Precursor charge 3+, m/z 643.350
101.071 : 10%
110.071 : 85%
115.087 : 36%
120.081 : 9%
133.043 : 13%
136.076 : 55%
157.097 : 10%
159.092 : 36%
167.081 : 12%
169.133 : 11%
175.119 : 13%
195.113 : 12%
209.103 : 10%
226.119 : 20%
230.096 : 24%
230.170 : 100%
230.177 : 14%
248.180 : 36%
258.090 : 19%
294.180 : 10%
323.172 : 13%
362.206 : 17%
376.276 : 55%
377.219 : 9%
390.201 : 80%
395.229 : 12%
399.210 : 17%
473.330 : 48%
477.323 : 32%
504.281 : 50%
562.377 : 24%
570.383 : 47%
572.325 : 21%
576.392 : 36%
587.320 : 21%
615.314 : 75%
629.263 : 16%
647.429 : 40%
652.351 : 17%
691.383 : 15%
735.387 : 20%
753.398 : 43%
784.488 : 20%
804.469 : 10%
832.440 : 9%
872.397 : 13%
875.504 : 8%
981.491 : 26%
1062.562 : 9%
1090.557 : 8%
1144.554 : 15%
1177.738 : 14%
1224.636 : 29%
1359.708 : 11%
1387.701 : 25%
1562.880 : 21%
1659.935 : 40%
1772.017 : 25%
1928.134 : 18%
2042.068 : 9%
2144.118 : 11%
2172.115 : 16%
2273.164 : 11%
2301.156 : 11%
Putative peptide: (tmt)-STSFTPMYHAVTK(tmt)
How sure: 99%
Modifications: a TMT 6/10/11-plex tag on the N-terminus and a TMT 6/10/11-plex tag on K13
From protein: Glutathione reductase, mitochondrial (GSR, P00390)
Location: 444-456
Species: Homo sapiens
Observed mass: 1927.028 Da
Specificity: one end was not made by the enzyme
Matched peaks:
101.071 : 10% = unknown
110.071 : 85% = H immonium
115.087 : 36% = unknown
120.081 : 9% = F immonium
133.043 : 13% = unknown
136.076 : 55% = Y immonium
157.097 : 10% = unknown
159.092 : 36% = unknown
167.081 : 12% = unknown
169.133 : 11% = unknown
175.119 : 13% = unknown
195.113 : 12% = unknown
209.103 : 10% = unknown
226.119 : 20% = unknown
230.096 : 24% = unknown
230.170 : 100% = intact tag
230.177 : 14% = unknown
248.180 : 36% = unknown
258.090 : 19% = unknown
294.180 : 10% = unknown
323.172 : 13% = unknown
362.206 : 17% = unknown
376.276 : 55% = y1+
377.219 : 9% = unknown
390.201 : 80% = unknown
395.229 : 12% = unknown
399.210 : 17% = unknown
473.330 : 48% = unknown
477.323 : 32% = y2+
504.281 : 50% = unknown
562.377 : 24% = unknown
570.383 : 47% = unknown
572.325 : 21% = unknown
576.392 : 36% = y3+
587.320 : 21% = unknown
615.314 : 75% = unknown
629.263 : 16% = unknown
647.429 : 40% = y4+
652.351 : 17% = b4+
691.383 : 15% = unknown
735.387 : 20% = b5-H2O+
753.398 : 43% = b5+
784.488 : 20% = y5+
804.469 : 10% = unknown
832.440 : 9% = b6-H2O+
872.397 : 13% = unknown
875.504 : 8% = unknown
981.491 : 26% = b7+
1062.562 : 9% = unknown
1090.557 : 8% = unknown
1144.554 : 15% = b8+
1177.738 : 14% = unknown
1224.636 : 29% = unknown
1359.708 : 11% = unknown
1387.701 : 25% = unknown
1562.880 : 21% = unknown
1659.935 : 40% = unknown
1772.017 : 25% = unknown
1928.134 : 18% = unknown
2042.068 : 9% = unknown
2144.118 : 11% = unknown
2172.115 : 16% = unknown
2273.164 : 11% = unknown
2301.156 : 11% = unknown

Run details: The sample analysed here came from Homo sapiens. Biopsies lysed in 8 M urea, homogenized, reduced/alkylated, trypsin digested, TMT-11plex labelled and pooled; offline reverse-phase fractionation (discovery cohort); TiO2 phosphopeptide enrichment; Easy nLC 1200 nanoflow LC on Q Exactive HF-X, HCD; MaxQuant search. The proteins underwent trypsin digestion. Instrument | Q Exactive HF-X. Fragments with a clear isotope pattern were recalculated as singly charged ions.